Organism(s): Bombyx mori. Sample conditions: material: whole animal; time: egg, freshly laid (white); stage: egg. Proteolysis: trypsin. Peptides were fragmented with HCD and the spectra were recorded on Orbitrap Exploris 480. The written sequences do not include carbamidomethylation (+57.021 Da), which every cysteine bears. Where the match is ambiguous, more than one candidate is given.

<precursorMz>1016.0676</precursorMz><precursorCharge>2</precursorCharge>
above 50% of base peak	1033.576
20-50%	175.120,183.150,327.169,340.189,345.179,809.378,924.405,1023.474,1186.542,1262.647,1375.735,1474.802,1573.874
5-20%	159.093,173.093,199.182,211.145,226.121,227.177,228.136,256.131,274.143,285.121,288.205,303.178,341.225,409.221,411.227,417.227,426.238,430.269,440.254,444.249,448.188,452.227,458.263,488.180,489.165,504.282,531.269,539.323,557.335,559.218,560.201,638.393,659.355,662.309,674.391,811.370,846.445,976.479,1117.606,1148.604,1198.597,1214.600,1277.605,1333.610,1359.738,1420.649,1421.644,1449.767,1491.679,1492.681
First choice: TATAIVVLNDPYVAVSEIR (0.99)
Mods: none | Formula: C91H151N23O29 | Monoisotopic mass: 2030.1048 Da | Intensity explained: 51% | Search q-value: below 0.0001 | Neutral mass: 2030.121 Da | Order not shown by the fragments: T1-A2, P11-V13, A14-V15, S16-E17
Identified fragments: b2 (173.093), y1 (175.120), internal LN (228.136), b3-H2O (256.131), b3 (274.143), y2 (288.205), b4-H2O (327.169), b4 (345.179), a5 (430.269), b5-H2O (440.254), b5 (458.263), y4 (504.282), b6-H2O (539.323), b6 (557.335), b7-H2O (638.393), y6 (674.391), y9 (1033.576), y10 (1148.604), y11 (1262.647), y12 (1375.735), y13 (1474.802), y14 (1573.874)